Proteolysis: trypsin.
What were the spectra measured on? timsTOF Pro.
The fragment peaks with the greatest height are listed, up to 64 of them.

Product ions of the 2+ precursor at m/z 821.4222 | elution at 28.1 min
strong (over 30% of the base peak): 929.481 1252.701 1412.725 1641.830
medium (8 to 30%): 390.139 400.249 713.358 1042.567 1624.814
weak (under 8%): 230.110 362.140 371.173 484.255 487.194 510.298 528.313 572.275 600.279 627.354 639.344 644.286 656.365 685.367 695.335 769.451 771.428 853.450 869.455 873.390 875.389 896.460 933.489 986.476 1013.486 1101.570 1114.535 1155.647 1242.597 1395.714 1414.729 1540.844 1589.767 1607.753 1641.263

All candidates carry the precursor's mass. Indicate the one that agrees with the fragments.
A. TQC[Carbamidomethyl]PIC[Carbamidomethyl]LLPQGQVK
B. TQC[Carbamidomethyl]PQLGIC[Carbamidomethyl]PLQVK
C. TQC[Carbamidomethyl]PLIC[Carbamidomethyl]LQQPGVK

C, i.e. TQC[Carbamidomethyl]PLIC[Carbamidomethyl]LQQPGVK. Matched b and y fragment ions: 12 for A, 6 for B and 18 for C.

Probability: 0.99
Annotated peaks:
| m/z | ion |
|---|---|
| 1641.83 | parent |
| 1412.73 | y12 |
| 1252.70 | y11 |
| 929.48 | y8 |
| 390.14 | b3 |
| 713.36 | b6 |
| 1042.57 | y9 |
| 400.25 | y4 |
| 656.37 | y6 |
| 600.28 | b5 |
| 769.45 | y7 |
| 1242.60 | b10 |
| 685.37 | a6 |
| 371.17 | internal-C[Carbamidomethyl]PL |
| 1155.65 | y10 |
| 1395.71 | y12-17 |
| 487.19 | b4 |
| 873.39 | b7 |
| 986.48 | b8 |
| 484.26 | internal-C[Carbamidomethyl]PLI |
| 1114.54 | b9 |
| 528.31 | y5 |
| 362.14 | a3 |
| 230.11 | b2 |
| 639.34 | y6-17 |